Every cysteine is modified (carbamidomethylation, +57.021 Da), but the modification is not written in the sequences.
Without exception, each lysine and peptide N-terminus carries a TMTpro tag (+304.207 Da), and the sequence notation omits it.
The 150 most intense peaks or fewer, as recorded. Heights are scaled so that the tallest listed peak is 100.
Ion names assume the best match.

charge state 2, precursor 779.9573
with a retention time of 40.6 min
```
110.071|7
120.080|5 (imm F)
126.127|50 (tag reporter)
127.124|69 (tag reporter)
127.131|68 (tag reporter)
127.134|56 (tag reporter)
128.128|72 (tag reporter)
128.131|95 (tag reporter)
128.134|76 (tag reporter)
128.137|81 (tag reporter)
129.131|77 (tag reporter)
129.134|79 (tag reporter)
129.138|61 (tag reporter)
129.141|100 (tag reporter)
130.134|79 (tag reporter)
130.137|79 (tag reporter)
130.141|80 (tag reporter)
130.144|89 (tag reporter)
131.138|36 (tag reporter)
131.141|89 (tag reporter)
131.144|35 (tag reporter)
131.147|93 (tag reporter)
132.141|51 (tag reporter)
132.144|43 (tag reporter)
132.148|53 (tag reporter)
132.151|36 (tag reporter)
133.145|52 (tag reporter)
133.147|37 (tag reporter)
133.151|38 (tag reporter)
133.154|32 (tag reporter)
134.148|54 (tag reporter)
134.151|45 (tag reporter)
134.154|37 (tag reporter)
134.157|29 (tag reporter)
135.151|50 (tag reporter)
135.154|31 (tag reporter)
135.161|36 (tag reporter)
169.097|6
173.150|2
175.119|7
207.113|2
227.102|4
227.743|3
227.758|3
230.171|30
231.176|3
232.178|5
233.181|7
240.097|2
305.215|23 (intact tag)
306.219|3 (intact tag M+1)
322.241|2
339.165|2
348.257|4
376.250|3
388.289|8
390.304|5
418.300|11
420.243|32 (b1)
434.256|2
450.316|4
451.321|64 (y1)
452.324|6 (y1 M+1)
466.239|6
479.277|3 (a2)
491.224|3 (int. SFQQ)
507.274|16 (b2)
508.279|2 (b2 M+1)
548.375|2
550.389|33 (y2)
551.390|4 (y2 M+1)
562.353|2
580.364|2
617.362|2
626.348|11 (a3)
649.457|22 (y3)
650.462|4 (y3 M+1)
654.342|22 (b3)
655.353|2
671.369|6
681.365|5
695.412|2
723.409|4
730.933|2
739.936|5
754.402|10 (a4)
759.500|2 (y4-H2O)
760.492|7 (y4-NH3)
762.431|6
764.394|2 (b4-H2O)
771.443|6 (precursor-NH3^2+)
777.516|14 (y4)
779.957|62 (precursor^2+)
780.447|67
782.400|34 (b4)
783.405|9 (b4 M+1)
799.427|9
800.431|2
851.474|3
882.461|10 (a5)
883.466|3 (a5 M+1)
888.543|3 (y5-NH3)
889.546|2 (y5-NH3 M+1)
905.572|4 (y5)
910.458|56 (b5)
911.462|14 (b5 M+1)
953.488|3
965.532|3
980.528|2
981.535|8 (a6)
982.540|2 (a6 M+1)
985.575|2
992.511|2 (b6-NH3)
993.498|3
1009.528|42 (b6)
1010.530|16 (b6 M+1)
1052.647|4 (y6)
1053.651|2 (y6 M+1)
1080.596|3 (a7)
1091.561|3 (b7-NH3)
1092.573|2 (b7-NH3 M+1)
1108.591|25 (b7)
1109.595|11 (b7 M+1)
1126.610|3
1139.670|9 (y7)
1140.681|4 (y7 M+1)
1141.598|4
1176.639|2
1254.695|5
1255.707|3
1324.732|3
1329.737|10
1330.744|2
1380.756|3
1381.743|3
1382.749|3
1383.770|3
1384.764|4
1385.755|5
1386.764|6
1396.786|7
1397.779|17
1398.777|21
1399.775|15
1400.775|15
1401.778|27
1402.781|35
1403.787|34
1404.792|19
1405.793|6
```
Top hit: DSFQQVVK
Estimated probability: 99%
Other contenders: -
Modifications: only the fixed ones | Formula: C58[13C]14H117N13[15N]4O20 | Monoisotopic mass: 1557.9012 Da | Precursor error: -0.7 ppm | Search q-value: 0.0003 | Source protein: Aryl hydrocarbon receptor nuclear translocator (ARNT, P27540) | Protein positions: 410-417 | Taxon: Homo sapiens | Neutral mass: 1557.900 Da

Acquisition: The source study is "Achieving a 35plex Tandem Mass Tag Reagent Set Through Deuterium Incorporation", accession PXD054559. Sample source (organism): Homo sapiens. Sample conditions: material: cells. Proteolysis was carried out with trypsin. Ion dissociation was performed by HCD.